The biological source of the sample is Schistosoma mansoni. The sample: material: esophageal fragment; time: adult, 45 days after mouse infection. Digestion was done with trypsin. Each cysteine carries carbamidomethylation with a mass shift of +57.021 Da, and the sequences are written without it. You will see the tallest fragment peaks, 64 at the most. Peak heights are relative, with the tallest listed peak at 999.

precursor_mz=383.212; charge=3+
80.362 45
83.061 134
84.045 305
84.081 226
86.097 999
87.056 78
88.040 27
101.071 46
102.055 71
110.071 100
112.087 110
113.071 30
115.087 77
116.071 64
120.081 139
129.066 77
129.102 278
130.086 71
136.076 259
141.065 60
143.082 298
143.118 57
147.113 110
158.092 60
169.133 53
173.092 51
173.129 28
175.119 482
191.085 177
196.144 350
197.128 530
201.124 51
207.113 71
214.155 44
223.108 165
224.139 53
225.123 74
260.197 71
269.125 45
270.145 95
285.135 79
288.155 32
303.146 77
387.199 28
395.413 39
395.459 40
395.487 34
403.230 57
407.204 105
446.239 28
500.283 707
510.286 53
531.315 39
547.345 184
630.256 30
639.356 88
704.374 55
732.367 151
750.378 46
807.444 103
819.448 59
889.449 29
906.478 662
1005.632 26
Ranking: {"QLSYRPVER": "secure, 99%"}
Modified residues: none
Chemical formula: C50H82N16O15
Bond coverage: 6 of 8
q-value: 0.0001
Observed mass: 1146.614 Da
Residues whose order the peaks leave open: Y4-R5, V7-E8
Ions assigned: 86.097 is immonium L/I; 500.283 is y(4); 906.478 is y(7); 197.128 is internal-PV; 175.119 is y(1); 84.045 is immonium E-H2O; 136.076 is immonium Y; 112.087 is immonium R-NH3; 407.204 is internal-SYR; 639.356 is y(5)-NH3; 225.123 is b(2)-NH3; 102.055 is immonium E; 158.092 is y(1)-NH3; 819.448 is y(6); 403.230 is y(3); 224.139 is b(2)-H2O; 169.133 is internal-PV-CO; 510.286 is y(8)++; 201.124 is internal-LS; 101.071 is a(1); 214.155 is a(2); 889.449 is y(7)-NH3; 173.129 is internal-LS-CO